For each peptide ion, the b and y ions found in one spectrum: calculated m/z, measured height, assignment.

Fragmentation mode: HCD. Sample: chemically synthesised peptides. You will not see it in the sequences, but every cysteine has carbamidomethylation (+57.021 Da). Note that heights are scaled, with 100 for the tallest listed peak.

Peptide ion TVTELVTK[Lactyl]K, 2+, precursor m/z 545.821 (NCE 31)
147.1128	56	y1
201.1234	80	b2
274.1761	3	y4++
302.1711	19	b3
330.7182	1	y5++
347.2289	26	y2
431.2137	7	b4
445.7633	2	y7++
448.2766	33	y3
544.2977	3	b5
547.3450	41	y4
660.4291	40	y5
744.4138	5	b7
789.4716	19	y6
890.5193	100	y7
989.5877	1	y8

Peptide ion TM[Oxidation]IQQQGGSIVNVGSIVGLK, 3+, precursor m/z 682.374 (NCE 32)
147.1128	31	y1
159.1128	9	y3++
249.0903	19	b2
260.1969	14	y2
317.2183	21	y3
362.1744	20	b3
416.2867	16	y4
490.2330	25	b4
529.3708	2	y5
616.4028	11	y6
618.2916	12	b5
673.4243	100	y7
746.3502	1	b6
772.4927	15	y8
886.5356	40	y9
947.4251	19	b9
985.6041	22	y10
1060.5092	2	b10
1098.6881	1	y11
1159.5776	4	b11
1185.7201	5	y12
1273.6205	1	b12
1299.7631	3	y14
1372.6890	1	b13

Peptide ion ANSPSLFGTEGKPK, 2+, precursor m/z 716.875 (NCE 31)
147.1128	80	y1
186.0873	100	b2
244.1656	66	y2
273.1194	48	b3
370.1721	20	b4
372.2605	3	y3
429.2820	9	y4
432.2347	11	y8++
488.7767	1	y9++
532.2928	20	y10++
580.8192	43	y11++
624.3351	39	y12++
643.8224	13	b13++
681.3566	5	y13++
716.3937	77	y7
774.3781	3	b8
863.4622	32	y8
976.5462	11	y9
1004.4683	5	b10
1061.4899	16	b11
1063.5782	24	y10
1160.6310	26	y11
1189.5848	1	b12
1247.6631	18	y12

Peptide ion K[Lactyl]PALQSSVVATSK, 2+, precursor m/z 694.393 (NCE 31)
147.1128	27	y1
234.1448	37	y2
298.1761	45	b2
335.1925	36	y3
369.2133	100	b3
392.7136	2	b7++
406.2296	38	y4
442.2478	3	b8++
453.7482	1	y9++
482.2973	34	b4
491.7820	8	b9++
505.2980	18	y5
577.8244	1	b11++
594.3351	77	y12++
604.3665	9	y6
610.3559	15	b5
691.3985	19	y7
697.3879	7	b6
778.4305	45	y8
784.4199	6	b7
883.4883	16	b8
906.4891	48	y9
982.5568	9	b9
1019.5732	41	y10
1053.5939	3	b10
1090.6102	36	y11
1154.6416	1	b11
1187.6631	33	y12
1241.6736	1	b12

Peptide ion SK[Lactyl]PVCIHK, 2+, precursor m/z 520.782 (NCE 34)
147.1128	13	y1
284.1717	75	y2
288.1554	100	b2
385.2082	3	b3
397.2558	17	y3
447.7287	1	b7++
484.2766	1	b4
753.4076	1	y6

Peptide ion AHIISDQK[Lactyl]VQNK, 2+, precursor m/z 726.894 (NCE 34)
147.1128	13	y1
209.1033	100	b2
261.1557	11	y2
322.1874	46	b3
389.2143	7	y3
488.2827	8	y4
688.3988	5	y5
765.3890	5	b7
816.4574	7	y6
1018.5164	18	y8
1131.6005	24	y9
1244.6844	19	y10

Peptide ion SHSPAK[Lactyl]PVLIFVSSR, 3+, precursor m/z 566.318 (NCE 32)
175.1190	100	y1
205.0951	5	b4++
225.0982	13	b2
262.1510	8	y2
312.1302	21	b3
340.6718	10	b6++
349.1830	17	y3
354.7056	2	y6++
389.1981	24	b7++
411.2476	5	y7++
438.7323	15	b8++
448.2514	28	y4
495.2744	15	b9++
595.3198	77	y5
609.3663	1	y10++
625.3506	4	b11++
680.3362	75	b6
693.4112	2	y12++
708.4039	58	y6
777.3890	16	b7
821.4880	44	y7
876.4574	19	b8
920.5564	5	y8
989.5414	8	b9
1017.6091	24	y9
1102.6255	1	b10

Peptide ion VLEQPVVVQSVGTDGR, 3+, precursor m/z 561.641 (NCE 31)
175.1190	31	y1
213.1598	17	b2
224.6112	1	y4++
232.1404	34	y2
342.2024	9	b3
410.2014	6	y8++
459.7356	2	y9++
470.2609	14	b4
505.2365	100	y5
567.3137	2	b5
604.3049	23	y6
607.3304	5	y12++
666.3821	30	b6
691.3369	33	y7
765.4505	20	b7
819.3955	12	y8
864.5189	5	b8
918.4639	2	y9
1017.5323	4	y10